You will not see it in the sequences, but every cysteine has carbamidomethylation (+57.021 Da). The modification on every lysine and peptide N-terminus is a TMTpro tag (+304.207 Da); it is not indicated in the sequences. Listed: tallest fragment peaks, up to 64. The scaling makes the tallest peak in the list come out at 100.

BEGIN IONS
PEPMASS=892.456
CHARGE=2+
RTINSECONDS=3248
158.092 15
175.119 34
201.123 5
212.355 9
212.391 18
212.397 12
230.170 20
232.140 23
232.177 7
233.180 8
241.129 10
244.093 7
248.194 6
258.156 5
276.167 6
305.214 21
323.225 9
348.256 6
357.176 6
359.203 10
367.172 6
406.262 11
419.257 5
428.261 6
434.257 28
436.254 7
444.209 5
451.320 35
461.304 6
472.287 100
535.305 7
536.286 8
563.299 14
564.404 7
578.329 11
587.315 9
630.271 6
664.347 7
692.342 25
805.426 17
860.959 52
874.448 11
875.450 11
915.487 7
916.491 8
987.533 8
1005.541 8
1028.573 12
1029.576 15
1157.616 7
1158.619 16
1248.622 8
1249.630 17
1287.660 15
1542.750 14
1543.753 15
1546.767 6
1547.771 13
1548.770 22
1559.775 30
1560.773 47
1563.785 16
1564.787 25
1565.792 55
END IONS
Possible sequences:
1. EEELSLQDITM(ox)R: 0.98
Mods: oxidation on M11 | Calculated mass: 1782.8994 Da | Share of listed intensity explained: 41% | Bonds covered: 7 of 11 | Protein's organism: Rattus norvegicus | Precursor neutral mass: 1782.897 Da
Marked peaks: y1 175.12, y4 536.29, b1 434.26, b2 563.30, b3 692.34, b4 805.43, b6 1005.54, b8 1248.62, y1-17 158.09, y2-64 258.16, y3-64 359.20, y4-64 472.29, y5-64 587.32, y8-64 915.49, y9-64 1028.57, y10-64 1157.62, b5-18 874.45, b6-18 987.53, a1 406.26, a2 535.31, a3 664.35, intact tag 305.21, b5-18 iso1 875.45, y8-64 iso1 916.49, y9-64 iso1 1029.58

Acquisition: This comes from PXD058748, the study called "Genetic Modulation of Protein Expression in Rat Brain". This sample is of Rattus norvegicus origin. Sample conditions: material: whole brain. Peptides were generated by digestion with trypsin. Fragment spectra were generated by HCD and measured on Orbitrap Fusion.